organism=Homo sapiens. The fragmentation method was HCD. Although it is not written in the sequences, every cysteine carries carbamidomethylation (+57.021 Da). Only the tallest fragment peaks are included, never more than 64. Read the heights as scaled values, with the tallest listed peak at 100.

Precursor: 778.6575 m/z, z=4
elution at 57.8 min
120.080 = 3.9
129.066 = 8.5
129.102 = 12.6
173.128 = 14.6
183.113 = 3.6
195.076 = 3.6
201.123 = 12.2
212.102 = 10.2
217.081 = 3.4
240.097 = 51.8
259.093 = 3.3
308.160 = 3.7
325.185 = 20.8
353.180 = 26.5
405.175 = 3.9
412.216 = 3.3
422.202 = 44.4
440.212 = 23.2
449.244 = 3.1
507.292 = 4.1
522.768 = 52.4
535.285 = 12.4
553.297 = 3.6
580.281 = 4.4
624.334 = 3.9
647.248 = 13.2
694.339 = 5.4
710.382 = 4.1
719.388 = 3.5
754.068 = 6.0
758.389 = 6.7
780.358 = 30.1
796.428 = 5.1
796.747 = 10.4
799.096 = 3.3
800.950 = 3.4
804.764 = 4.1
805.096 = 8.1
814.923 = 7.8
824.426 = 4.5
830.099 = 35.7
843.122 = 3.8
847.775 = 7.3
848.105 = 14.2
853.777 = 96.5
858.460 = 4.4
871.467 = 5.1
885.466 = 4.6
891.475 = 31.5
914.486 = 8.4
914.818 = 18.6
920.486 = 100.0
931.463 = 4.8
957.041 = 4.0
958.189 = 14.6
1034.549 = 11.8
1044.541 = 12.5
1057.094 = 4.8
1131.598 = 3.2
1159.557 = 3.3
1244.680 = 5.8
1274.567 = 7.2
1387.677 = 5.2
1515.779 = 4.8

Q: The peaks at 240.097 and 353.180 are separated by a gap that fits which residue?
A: The peaks are 113.083 apart, matching leucine or isoleucine (L/I) with residue mass 113.084.

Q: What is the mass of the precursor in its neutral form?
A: 3110.601 Da [(m/z − 1.00728) × 4].

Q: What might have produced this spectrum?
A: (pyro)-QQISLATQMVRMILKIDDIRKPGESEE
Match probability: 99%

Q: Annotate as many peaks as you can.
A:
internal-IS-CO: 173.128
internal-IS-H2O: 183.113
internal-IS: 201.123
a2: 212.102
internal-ES: 217.081
b2: 240.097
y2-H2O: 259.093
a3: 325.185
b3: 353.180
a4: 412.216
b4-H2O: 422.202
b4: 440.212
y9^2: 522.768
b5-H2O: 535.285
b5: 553.297
y10^2: 580.281
b6: 624.334
y6: 647.248
y12^2: 694.339
y13^2: 758.389
y20^3: 796.428
y14^2: 814.923
y21^3: 830.099
y22^3: 853.777
y15^2: 871.467
y23^3: 891.475
y24^3: 920.486
y25^3: 958.189
b18^2: 1034.549
y9: 1044.541
y10: 1159.557
y11: 1274.567
y12: 1387.677
y13: 1515.779

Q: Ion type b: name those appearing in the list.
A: b2, b3, b4, b5, b6 and b18.